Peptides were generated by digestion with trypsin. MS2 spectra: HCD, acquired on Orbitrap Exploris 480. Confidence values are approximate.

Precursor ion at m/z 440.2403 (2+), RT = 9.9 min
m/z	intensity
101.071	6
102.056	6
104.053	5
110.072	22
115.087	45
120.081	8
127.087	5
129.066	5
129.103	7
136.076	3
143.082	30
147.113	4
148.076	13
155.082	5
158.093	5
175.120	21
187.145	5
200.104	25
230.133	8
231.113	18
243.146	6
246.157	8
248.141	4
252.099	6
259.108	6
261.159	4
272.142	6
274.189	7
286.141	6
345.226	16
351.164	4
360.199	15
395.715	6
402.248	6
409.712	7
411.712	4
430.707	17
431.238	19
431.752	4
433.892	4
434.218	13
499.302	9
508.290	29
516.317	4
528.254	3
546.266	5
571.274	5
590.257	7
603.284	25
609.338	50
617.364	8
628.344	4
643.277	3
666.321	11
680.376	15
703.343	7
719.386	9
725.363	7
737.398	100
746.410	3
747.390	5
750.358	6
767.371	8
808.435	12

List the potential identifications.
AAGATYVAR
How sure: almost certain
Runners-up: none in contention

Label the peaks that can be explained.
175.120 is y1 +R, 246.157 is y2 +A, 345.226 is y3 +V, 508.290 is y4 +Y, 609.338 is y5 +T, 680.376 is y6 +A, 737.398 is y7 +G, 808.435 is y8 +A, 143.082 is b2 +AA, 200.104 is b3 +G, 158.093 is y1-NH3, 719.386 is y7-H2O, 360.199 is y7-H2O++, 395.715 is y8-H2O++, 115.087 is a2, 431.238 is parent-H2O++, 101.071 is internal AG-CO, 129.066 is internal AG, 136.076 is imm Y
Probably mixed in: RYNHETLEVR (3+), giving 274.189 is y2, 434.218 is b3, 516.317 is y4, 571.274 is b4, 617.364 is y5, 746.410 is y6